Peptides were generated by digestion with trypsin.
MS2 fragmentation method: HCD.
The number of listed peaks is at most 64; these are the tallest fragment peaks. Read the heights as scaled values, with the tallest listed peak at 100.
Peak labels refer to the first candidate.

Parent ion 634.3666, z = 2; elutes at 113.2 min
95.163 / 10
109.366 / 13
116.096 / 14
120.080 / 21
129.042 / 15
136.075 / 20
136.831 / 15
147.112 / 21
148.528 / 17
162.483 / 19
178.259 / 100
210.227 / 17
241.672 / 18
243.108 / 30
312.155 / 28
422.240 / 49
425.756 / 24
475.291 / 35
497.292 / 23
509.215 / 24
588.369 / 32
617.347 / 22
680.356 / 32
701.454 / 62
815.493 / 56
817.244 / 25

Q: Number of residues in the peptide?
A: Peptide length = 11 residues.

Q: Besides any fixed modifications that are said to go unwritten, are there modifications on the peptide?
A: Yes, it is modified: cyclisation to pyroglutamate on the N-terminus.

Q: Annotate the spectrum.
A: 147.112 (y1), 312.155 (a3), 475.291 (y4), 588.369 (y5), 680.356 (b6), 701.454 (y6), 815.493 (y7)

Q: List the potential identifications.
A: [Gln->pyro-Glu]-QDILNLIQSLK
P(correct): 0.99